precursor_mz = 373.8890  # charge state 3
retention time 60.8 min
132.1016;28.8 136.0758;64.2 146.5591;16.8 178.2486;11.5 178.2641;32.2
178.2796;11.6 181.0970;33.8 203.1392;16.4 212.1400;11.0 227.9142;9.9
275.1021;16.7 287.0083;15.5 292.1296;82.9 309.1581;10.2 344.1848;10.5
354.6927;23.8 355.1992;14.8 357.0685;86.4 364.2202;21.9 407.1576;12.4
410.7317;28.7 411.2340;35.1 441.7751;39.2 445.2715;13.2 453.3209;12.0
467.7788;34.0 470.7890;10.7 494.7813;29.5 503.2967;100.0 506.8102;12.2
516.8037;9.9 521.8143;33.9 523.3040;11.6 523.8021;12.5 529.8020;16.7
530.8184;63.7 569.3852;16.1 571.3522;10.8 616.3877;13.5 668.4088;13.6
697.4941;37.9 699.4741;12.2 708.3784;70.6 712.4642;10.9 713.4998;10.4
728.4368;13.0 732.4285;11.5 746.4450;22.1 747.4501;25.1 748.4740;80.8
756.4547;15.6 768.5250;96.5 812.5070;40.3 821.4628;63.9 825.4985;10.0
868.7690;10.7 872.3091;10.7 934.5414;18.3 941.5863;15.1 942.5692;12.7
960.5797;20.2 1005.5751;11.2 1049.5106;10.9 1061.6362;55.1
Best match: YQDKRLLAL (0.99)
Calculated mass: 1118.6448 Da
Mass error: +0.3 ppm
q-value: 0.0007
Protein's organism: Homo sapiens
Order taken from the database: none
Assignments:
132.1016;28.8[y1] 136.0758;64.2[imm. Y] 146.5591;16.8[?] 178.2486;11.5[?] 178.2641;32.2[?]
178.2796;11.6[?] 181.0970;33.8[c1] 203.1392;16.4[y2] 212.1400;11.0[?] 227.9142;9.9[?]
275.1021;16.7[b2-NH3] 287.0083;15.5[?] 292.1296;82.9[b2] 309.1581;10.2[c2] 344.1848;10.5[?]
354.6927;23.8[c5(2+)] 355.1992;14.8[?] 357.0685;86.4[?] 364.2202;21.9[?] 407.1576;12.4[b3]
410.7317;28.7[?] 411.2340;35.1[c6(2+)] 441.7751;39.2[?] 445.2715;13.2[?] 453.3209;12.0[?]
467.7788;34.0[c7(2+)] 470.7890;10.7[z8(2+)] 494.7813;29.5[b8(2+)] 503.2967;100.0[c8(2+)] 506.8102;12.2[?]
516.8037;9.9[?] 521.8143;33.9[?] 523.3040;11.6[?] 523.8021;12.5[?] 529.8020;16.7[?]
530.8184;63.7[?] 569.3852;16.1[z5] 571.3522;10.8[?] 616.3877;13.5[?] 668.4088;13.6[?]
697.4941;37.9[z6] 699.4741;12.2[?] 708.3784;70.6[c5] 712.4642;10.9[?] 713.4998;10.4[y6]
728.4368;13.0[?] 732.4285;11.5[?] 746.4450;22.1[?] 747.4501;25.1[?] 748.4740;80.8[?]
756.4547;15.6[?] 768.5250;96.5[?] 812.5070;40.3[z7] 821.4628;63.9[c6] 825.4985;10.0[?]
868.7690;10.7[?] 872.3091;10.7[?] 934.5414;18.3[c7] 941.5863;15.1[?] 942.5692;12.7[?]
960.5797;20.2[?] 1005.5751;11.2[c8] 1049.5106;10.9[?] 1061.6362;55.1[?]

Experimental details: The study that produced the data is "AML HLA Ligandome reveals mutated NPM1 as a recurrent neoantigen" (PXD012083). The sample comes from Homo sapiens. The sample: clinical group: acute myeloid leukemia; extract: HLA-bound peptides (immunoprecipitation). The spectra come from peptides that were not subjected to protease digestion. Fragmentation used: EThcD.